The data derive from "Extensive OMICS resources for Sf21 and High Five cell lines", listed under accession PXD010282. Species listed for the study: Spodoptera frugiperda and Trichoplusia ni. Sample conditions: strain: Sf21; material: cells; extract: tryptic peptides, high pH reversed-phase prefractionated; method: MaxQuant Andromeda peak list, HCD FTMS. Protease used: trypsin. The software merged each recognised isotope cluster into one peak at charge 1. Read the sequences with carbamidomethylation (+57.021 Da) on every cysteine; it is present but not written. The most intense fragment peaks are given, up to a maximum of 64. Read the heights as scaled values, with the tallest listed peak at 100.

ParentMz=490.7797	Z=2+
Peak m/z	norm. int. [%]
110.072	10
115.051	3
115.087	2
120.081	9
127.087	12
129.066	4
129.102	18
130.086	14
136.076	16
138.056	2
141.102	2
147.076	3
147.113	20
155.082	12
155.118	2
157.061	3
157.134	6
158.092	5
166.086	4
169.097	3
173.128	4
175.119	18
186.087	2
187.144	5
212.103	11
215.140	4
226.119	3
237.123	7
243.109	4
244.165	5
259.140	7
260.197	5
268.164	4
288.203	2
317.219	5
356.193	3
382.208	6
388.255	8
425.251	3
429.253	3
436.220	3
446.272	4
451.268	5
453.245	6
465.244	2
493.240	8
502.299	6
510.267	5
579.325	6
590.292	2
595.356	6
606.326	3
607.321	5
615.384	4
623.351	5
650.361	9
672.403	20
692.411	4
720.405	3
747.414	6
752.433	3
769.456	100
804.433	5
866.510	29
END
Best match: GGPPGLNAGIK
Est. probability: 0.50
Other candidates: GGPPGLNAGLK 0.50
Neutral mass: 979.545 Da
Assigned peaks, assuming the first:
115.05 b2
127.09 internal GP-CO
129.07 internal AG
129.10 y1-H2O
130.09 y1-NH3
147.11 y1
155.08 internal GP
158.09 internal NA-CO
186.09 internal NA
212.10 b3
243.11 internal NAG
260.20 y2
268.16 internal PGL
317.22 y3
356.19 internal GLNA
382.21 internal PGLN
388.26 y4
453.25 internal PGLNA
502.30 y5
510.27 internal PGLNAG
615.38 y6
672.40 y7
752.43 y8-NH3
769.46 y8
866.51 y9